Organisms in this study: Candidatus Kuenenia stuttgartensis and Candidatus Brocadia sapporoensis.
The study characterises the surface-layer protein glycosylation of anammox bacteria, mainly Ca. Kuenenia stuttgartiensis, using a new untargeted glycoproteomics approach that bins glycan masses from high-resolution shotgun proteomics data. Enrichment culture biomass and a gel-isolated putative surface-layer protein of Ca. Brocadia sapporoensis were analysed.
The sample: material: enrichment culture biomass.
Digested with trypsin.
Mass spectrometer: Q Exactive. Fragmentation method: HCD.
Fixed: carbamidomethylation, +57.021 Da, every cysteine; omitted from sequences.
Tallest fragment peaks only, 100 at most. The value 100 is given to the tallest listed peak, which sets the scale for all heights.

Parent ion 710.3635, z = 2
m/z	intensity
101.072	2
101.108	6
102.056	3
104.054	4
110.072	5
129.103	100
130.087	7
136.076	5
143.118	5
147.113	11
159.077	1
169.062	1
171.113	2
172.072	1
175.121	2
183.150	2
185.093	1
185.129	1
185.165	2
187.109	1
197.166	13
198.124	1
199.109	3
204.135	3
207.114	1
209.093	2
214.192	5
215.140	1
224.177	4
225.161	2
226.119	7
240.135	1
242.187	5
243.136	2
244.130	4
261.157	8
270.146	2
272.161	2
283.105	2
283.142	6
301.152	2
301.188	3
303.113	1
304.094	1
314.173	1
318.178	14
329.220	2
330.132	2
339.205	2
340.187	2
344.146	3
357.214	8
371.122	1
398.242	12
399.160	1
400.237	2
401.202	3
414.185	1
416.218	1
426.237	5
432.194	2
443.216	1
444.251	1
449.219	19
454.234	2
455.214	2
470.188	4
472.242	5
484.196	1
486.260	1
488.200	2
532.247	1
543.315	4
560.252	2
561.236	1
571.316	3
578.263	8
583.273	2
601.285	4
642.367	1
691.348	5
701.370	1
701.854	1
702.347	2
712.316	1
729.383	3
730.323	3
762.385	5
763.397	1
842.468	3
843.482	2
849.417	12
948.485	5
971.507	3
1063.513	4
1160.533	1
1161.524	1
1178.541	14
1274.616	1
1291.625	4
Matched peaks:
y1 +K 147.113
y2 +N 261.157
y3 +G 318.178
y4 +M 449.219
y5 +E 578.263
y6 +L 691.348
y7 +A 762.385
y8 +S 849.417
y9 +V 948.485
y10 +D 1063.513
y11 +D 1178.541
y12 +I 1291.625
b2 +KI 242.187
b3 +D 357.214
b4 +D 472.242
b5 +V 571.316
b7 +SA 729.383
b8 +L 842.468
b9 +E 971.507
b9^2 486.260
y1-H2O 129.103
y1-NH3 130.087
y2-NH3 244.130
y3-NH3 301.152
y4-NH3 432.194
y5-H2O 560.252
y5-NH3 561.236
y11-H2O 1160.533
y11-NH3 1161.524
b2-H2O 224.177
b2-NH3 225.161
b3-H2O 339.205
b3-NH3 340.187
b4-H2O 454.234
b4-NH3 455.214
a1 101.108
a2 214.192
a3 329.220
a5 543.315
parent-NH3^2 701.854
internal-SA 159.077
internal-GN 172.072
internal-AL 185.129
internal-VS 187.109
internal-LE-CO 215.140
internal-LE 243.136
internal-SAL 272.161
internal-MGN 303.113
internal-ALE 314.173
internal-DDV 330.132
internal-IDD 344.146
internal-SALE 401.202
internal-IDDV 443.216
Imm-E 102.056
Imm-M 104.054
Proposed sequence: KIDDVSALEMGNK
Assignment confidence: 99%
Lower-ranked matches: none in contention
PTMs: none | Precursor mass error: +3.5 ppm | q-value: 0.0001 | Observed mass: 1418.712 Da